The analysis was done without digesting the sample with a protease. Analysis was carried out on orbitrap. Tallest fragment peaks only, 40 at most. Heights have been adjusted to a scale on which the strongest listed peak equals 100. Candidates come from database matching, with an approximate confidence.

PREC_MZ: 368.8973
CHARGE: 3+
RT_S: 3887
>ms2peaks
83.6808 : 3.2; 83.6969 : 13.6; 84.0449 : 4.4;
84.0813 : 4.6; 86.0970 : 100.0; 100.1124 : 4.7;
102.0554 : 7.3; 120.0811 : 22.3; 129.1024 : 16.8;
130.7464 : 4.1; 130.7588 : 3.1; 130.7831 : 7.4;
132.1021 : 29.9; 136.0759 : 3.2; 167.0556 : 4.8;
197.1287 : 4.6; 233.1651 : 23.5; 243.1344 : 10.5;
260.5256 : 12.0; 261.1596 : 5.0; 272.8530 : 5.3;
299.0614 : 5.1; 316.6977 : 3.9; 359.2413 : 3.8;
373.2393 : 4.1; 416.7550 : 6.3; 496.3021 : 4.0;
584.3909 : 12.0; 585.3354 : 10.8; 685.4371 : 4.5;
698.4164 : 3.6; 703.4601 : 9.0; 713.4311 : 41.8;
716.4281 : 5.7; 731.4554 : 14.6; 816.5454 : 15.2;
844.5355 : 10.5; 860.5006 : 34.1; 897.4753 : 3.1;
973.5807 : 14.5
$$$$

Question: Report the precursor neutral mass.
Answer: 1103.670 Da; that is (m/z − 1.00728) times 3.

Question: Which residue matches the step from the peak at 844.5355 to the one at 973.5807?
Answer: The gap equals 129.0452 and corresponds to glutamate (E), which has a residue mass of 129.0426.

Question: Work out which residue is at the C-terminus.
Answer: Residue: leucine or isoleucine (L/I).

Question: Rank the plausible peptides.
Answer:
1. IFKSRLVEL (99%)

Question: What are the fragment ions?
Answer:
84.0449: E-H2O immonium
84.0813: K-NH3 immonium
86.0970: L/I immonium
102.0554: E immonium
120.0811: F immonium
132.1021: y1+
233.1651: a2+
243.1344: y2-H2O+
261.1596: b2+
316.6977: b5++
373.2393: b6++
496.3021: y8++
698.4164: y6-H2O+
716.4281: y6+
816.5454: a7+
844.5355: b7+
973.5807: b8+